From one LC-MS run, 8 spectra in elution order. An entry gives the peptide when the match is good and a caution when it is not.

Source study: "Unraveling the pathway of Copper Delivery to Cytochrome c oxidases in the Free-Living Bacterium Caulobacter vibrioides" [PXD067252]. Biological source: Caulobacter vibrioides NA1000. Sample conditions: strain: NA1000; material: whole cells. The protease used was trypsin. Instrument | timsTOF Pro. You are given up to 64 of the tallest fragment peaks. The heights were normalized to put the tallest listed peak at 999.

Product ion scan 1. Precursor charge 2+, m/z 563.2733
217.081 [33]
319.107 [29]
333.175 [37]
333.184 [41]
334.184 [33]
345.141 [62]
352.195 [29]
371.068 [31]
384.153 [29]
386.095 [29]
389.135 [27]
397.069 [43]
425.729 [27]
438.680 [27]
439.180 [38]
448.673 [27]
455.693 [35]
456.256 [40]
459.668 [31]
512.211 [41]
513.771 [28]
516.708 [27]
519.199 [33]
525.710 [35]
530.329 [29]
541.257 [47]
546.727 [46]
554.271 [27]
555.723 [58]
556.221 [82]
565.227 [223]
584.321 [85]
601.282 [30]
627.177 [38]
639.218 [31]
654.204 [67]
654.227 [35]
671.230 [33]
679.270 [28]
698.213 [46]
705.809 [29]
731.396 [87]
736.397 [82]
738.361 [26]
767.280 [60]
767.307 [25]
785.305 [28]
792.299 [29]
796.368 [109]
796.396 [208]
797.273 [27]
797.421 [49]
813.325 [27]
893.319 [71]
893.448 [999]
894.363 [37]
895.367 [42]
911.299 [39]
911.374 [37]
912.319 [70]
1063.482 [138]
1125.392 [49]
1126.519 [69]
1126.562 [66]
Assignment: MTPPDGASPPR (0.60)
Matched peaks: 456.256: y4, 584.321: y6 +GA, 796.396: y8 +PD, 893.448: y9 +P, 352.195: y3-NH3, 554.271: parent-H2O++

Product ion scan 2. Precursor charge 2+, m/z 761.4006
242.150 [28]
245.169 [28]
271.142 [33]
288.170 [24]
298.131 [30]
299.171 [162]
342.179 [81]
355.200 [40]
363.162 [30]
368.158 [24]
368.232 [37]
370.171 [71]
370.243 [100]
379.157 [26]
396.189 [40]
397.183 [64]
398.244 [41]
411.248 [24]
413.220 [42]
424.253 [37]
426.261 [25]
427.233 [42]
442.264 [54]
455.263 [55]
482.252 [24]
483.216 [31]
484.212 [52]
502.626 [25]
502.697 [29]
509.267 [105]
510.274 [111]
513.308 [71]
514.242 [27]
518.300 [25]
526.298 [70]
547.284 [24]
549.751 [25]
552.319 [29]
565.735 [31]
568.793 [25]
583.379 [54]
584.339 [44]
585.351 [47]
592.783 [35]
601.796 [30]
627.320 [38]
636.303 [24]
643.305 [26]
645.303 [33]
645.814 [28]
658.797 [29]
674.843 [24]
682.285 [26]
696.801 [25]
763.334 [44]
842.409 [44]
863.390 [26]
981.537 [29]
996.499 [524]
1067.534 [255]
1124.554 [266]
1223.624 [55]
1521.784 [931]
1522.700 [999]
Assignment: unassigned

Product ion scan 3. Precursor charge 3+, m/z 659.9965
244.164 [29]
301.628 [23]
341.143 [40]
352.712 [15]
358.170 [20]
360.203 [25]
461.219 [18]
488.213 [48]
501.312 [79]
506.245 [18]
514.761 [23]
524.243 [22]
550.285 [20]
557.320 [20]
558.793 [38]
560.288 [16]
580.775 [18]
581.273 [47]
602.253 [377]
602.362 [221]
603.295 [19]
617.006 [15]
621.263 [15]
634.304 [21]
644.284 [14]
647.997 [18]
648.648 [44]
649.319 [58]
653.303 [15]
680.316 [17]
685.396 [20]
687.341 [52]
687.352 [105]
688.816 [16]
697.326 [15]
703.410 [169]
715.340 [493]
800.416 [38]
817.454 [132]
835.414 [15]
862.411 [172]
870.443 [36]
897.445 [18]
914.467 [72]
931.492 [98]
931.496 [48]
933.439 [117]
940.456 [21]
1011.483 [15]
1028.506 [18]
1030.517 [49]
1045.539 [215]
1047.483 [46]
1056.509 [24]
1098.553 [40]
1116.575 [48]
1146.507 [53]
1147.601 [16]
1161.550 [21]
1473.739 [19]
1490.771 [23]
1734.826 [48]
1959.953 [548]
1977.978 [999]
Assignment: unidentified

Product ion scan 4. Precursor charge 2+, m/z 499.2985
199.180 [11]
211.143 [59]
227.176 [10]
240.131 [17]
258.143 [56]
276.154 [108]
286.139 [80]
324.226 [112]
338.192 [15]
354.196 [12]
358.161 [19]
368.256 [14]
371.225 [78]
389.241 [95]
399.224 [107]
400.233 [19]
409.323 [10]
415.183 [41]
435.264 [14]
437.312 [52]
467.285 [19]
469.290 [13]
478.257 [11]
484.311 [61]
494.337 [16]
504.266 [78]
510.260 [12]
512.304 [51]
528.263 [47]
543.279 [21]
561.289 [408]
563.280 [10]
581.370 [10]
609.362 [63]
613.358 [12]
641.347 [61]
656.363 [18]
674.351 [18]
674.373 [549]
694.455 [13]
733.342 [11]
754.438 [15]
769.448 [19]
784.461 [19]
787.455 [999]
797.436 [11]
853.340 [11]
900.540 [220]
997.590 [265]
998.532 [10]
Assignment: no peptide assigned

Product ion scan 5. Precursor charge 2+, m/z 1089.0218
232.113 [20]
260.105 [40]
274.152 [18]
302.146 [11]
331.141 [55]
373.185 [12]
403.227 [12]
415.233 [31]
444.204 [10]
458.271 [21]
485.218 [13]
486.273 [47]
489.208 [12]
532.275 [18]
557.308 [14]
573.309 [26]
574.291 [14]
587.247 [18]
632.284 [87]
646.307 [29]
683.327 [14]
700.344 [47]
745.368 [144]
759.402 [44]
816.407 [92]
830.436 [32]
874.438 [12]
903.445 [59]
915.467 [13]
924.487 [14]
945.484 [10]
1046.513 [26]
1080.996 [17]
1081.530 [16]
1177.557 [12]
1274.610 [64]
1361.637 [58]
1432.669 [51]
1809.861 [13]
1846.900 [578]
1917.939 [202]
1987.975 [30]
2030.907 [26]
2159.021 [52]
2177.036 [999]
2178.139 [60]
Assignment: none found

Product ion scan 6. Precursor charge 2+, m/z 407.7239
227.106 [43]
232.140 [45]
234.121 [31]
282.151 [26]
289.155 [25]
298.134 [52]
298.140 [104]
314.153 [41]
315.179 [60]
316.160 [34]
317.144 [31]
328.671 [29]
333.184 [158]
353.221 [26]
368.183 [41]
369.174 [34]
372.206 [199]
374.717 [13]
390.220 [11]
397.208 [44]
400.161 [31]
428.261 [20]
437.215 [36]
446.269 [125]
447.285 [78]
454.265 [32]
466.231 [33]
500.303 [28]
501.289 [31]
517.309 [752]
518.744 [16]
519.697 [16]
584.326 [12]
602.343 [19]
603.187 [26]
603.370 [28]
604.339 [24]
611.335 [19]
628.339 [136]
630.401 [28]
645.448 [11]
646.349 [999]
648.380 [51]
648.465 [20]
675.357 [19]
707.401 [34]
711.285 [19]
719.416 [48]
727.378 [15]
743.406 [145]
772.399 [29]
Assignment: not identified

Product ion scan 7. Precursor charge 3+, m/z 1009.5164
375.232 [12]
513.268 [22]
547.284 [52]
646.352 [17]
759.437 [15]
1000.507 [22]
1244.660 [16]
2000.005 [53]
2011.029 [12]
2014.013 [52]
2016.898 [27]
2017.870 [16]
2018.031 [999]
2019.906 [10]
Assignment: not identified

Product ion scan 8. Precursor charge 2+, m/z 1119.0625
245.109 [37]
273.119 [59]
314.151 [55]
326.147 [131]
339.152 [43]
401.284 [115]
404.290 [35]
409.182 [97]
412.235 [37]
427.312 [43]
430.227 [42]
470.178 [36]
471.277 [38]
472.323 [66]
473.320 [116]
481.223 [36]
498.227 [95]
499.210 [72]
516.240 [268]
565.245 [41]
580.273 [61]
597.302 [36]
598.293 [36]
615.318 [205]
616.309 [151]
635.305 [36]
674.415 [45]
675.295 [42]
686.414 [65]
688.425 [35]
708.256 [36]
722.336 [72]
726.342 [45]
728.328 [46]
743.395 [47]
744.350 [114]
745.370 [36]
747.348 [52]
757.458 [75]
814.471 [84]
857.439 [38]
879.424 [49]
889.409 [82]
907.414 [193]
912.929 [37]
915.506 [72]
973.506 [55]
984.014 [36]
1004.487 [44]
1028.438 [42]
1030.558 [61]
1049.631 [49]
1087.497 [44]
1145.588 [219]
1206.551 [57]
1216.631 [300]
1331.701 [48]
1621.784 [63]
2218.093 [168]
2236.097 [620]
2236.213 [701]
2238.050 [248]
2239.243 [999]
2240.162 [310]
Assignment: unassigned
A peptide near this m/z would explain some peaks: NASATAVEYLADDTGADVALLR, 2+, precursor 1118.56. Ions: 273.119: b3, 472.323: y4, 516.240: b6, 744.350: b8, 757.458: y7, 907.414: b9, 1030.558: y10